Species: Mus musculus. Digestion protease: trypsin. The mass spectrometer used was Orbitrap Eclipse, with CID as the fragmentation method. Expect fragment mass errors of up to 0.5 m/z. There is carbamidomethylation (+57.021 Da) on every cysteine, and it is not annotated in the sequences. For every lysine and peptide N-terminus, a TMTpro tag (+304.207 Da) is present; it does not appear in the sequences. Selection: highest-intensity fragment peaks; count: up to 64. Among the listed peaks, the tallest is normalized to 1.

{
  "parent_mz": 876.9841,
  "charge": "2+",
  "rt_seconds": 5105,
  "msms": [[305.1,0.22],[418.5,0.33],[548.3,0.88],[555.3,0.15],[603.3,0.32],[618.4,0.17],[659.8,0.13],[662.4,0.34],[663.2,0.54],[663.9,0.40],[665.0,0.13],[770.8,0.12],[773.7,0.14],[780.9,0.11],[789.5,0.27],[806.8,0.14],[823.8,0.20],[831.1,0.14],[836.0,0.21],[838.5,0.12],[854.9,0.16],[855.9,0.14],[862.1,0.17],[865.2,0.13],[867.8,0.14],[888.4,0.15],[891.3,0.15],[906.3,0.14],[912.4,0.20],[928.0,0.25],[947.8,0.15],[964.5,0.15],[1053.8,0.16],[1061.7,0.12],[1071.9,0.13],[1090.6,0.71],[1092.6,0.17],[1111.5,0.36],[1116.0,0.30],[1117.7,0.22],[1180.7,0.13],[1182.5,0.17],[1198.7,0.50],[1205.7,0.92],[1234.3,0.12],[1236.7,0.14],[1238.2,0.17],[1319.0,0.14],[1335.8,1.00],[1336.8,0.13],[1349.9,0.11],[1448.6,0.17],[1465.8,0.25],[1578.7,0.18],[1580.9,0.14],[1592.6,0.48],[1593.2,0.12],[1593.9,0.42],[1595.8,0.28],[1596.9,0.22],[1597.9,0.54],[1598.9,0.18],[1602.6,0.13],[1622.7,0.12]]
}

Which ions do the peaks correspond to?
548.3 is y4, 964.5 is y8, 1111.5 is y9 +F, 1198.7 is y10 +S, 1335.8 is y11 +H, 418.5 is b1 +L, 555.3 is b2 +H, 789.5 is b4 +SF, 1090.6 is b7 +VSD, 1205.7 is b8 +D, 603.3 is b8^2+, 1465.8 is b10 +IF, 1180.7 is y10-18, 867.8 is parent-18^2+, 1336.8 is y11 isotope

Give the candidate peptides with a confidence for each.
LHSFVSDDIFLR (confidence 0.99)

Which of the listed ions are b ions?
b1, b2, b4, b7, b8 and b10.

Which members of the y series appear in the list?
y4, y8, y9, y10 and y11.